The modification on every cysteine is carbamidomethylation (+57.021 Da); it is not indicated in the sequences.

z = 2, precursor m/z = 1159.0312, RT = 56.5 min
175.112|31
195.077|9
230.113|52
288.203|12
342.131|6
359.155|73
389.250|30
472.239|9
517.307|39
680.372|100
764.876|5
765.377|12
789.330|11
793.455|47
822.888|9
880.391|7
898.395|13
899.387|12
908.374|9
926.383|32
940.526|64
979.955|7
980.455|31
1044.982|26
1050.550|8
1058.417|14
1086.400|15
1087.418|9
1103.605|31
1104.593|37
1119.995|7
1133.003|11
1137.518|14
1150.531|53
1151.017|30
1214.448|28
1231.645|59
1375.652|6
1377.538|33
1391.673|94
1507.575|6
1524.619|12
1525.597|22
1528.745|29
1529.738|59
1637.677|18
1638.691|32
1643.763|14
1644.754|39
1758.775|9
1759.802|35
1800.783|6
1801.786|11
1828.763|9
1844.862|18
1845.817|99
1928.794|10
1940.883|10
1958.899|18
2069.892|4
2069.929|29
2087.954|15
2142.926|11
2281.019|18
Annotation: 288.203 = y2 +LR; 389.250 = y3 +T; 517.307 = y4 +Q; 680.372 = y5 +Y; 793.455 = y6 +I; 940.526 = y7 +F; 1231.645 = y9 +QY; 1391.673 = y10 +C; 1528.745 = y11 +H; 764.876 = y11^2; 1643.763 = y12 +D; 1758.775 = y13 +D; 1845.817 = y14 +S; 1958.899 = y15 +L; 979.955 = y15^2; 2087.954 = y16 +E; 230.113 = b2 +TQ; 359.155 = b3 +E; 472.239 = b4 +L; 789.330 = b7 +SDD; 926.383 = b8 +H; 1086.400 = b9 +C; 1377.538 = b11 +QY; 1524.619 = b12 +F; 1637.677 = b13 +I; 1928.794 = b15 +YQ; 2142.926 = b17 +TL; 1940.883 = y15-18; 2069.929 = y16-18; 342.131 = b3-17; 908.374 = b8-18; 1507.575 = b12-17; 898.395 = a8; 1058.417 = a9; 1150.531 = prec-17^2; 1638.691 = b13 iso1
Peptide candidates:
* TQELSDDHCQYFIYQTLR [confident]
Elemental formula: C101H149N27O34S; Calculated mass: 2316.0481 Da; Order not fixed by the main ion series: T1-Q2, Q10-Y11

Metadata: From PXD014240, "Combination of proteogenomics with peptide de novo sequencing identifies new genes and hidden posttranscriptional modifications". The sample comes from Sordaria macrospora. Sample conditions: strain: R19027 (wild type); genotype: wild type; genome: PRJNA391581; material: mycelium; time: 7 days; medium: BMM liquid medium; method: trypsin digestion, pH 8. The peptides come from proteins digested with trypsin.